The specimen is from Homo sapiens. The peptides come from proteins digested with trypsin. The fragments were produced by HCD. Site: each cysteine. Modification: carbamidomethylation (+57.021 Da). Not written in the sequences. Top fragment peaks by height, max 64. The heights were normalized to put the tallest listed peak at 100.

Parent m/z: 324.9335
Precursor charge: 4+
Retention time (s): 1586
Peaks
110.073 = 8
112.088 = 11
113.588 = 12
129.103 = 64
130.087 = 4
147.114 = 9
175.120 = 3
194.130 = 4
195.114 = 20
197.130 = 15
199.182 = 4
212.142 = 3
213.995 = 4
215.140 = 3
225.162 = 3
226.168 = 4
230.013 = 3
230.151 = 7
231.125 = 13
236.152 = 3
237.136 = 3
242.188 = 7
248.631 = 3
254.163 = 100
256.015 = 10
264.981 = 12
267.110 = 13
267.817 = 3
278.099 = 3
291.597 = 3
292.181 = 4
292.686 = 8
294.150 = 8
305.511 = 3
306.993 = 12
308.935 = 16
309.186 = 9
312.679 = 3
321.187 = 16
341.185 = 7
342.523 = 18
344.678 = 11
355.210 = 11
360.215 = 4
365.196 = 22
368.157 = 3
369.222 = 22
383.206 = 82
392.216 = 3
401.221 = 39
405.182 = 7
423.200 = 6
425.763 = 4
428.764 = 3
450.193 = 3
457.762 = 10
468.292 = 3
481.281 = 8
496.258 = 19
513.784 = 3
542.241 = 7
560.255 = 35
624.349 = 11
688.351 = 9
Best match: RPEILKHEM[+15.9949]K (confidence 99%)
Calculated mass: 1295.7020 Da; Precursor error: +2.2 ppm; Bond coverage: 8 of 9; Protein: AP-1 complex subunit beta-1 (AP1B1, Q10567); Species: Homo sapiens; Neutral mass: 1295.705 Da
Fragment annotation:
m/z 147.114: y1
m/z 294.150: y2
m/z 560.255: y4
m/z 688.351: y5
m/z 344.678: y5(2+)
m/z 401.221: y6(2+)
m/z 267.817: y6(3+)
m/z 457.762: y7(2+)
m/z 305.511: y7(3+)
m/z 254.163: b2
m/z 383.206: b3
m/z 292.181: b7(3+)
m/z 129.103: y1-H2O
m/z 130.087: y1-NH3
m/z 230.151: y2-CH4SO
m/z 405.182: y3-H2O
m/z 496.258: y4-CH4SO
m/z 542.241: y4-H2O
m/z 624.349: y5-CH4SO
m/z 312.679: y5-CH4SO(2+)
m/z 369.222: y6-CH4SO(2+)
m/z 392.216: y6-H2O(2+)
m/z 425.763: y7-CH4SO(2+)
m/z 236.152: b2-H2O
m/z 237.136: b2-NH3
m/z 365.196: b3-H2O
m/z 428.764: b7-H2O(2+)
m/z 226.168: a2
m/z 355.210: a3
m/z 308.935: precursor-CH4SO(4+)
m/z 242.188: int(LK)
m/z 267.110: int(HE)
m/z 110.073: Imm-H
m/z 112.088: Imm-R-NH3
m/z 309.186: precursor-CH4SO(4+) iso1